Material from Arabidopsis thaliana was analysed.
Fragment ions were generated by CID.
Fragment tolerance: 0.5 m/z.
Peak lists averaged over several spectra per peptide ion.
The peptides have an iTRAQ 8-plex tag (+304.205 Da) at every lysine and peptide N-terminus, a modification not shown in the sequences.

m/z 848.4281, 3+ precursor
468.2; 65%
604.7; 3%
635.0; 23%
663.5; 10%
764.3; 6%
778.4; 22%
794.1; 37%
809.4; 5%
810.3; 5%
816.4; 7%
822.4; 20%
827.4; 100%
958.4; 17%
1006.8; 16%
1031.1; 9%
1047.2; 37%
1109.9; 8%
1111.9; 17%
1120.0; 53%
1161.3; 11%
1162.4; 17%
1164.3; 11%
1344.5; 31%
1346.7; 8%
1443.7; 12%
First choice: YPIEHGVVSNWDDM[Oxidation]EK
ID confidence: good
PTMs: oxidation on M14 | Monoisotopic mass: 2542.2623 Da | Backbone bonds with an ion: 5 of 15 | Residues the ladder does not order: P2-V7, S9-W11, D12-E15
Marked peaks:
468.2; 65% [b1]
604.7; 3% [unknown]
635.0; 23% [b9-H2O(2+)]
663.5; 10% [unknown]
764.3; 6% [unknown]
778.4; 22% [unknown]
794.1; 37% [b11(2+)]
809.4; 5% [unknown]
810.3; 5% [unknown]
816.4; 7% [unknown]
822.4; 20% [unknown]
827.4; 100% [unknown]
958.4; 17% [unknown]
1006.8; 16% [unknown]
1031.1; 9% [unknown]
1047.2; 37% [b15(2+)]
1109.9; 8% [unknown]
1111.9; 17% [unknown]
1120.0; 53% [unknown]
1161.3; 11% [unknown]
1162.4; 17% [unknown]
1164.3; 11% [unknown]
1344.5; 31% [y8]
1346.7; 8% [unknown]
1443.7; 12% [y9]